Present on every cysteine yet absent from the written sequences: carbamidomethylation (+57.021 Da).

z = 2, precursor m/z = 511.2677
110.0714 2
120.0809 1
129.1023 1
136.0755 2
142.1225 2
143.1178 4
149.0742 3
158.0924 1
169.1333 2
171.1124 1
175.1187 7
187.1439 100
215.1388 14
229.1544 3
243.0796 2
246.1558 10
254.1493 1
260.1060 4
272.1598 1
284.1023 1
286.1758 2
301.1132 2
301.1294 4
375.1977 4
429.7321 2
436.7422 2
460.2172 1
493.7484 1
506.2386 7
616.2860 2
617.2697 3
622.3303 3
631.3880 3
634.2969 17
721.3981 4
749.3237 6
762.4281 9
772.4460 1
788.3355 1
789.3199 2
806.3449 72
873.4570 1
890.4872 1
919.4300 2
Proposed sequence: MQMTLK[+114.0429]R, probability 90%
Mods: a diglycine remnant of ubiquitin on K6 | Calculated mass: 1020.5209 Da | Precursor error: -0.0 ppm | Share of listed intensity explained: 9% | Order taken from the database: T4-K6
Peak labels:
175.1187 → y1 +R
631.3880 → y4 +TLK[+114.0429]
762.4281 → y5 +M
890.4872 → y6 +Q
260.1060 → b2 +MQ
158.0924 → y1-NH3
873.4570 → y6-NH3
436.7422 → y6-H2O²⁺
243.0796 → b2-NH3
Likely interfering peptide: TLGDQMEAR/2 at m/z 510.74, with b2 215.1388, y2 246.1558, b3 272.1598, y3 375.1977, y4 506.2386, y5 634.2969, y6 749.3237, y7 806.3449, y8 919.4300

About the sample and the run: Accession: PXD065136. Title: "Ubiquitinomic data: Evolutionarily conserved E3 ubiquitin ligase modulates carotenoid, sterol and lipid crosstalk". The sample is from Phaffia rhodozyma. Enzyme: trypsin. Tandem mass spectra were obtained on Q Exactive HF-X by means of HCD fragmentation.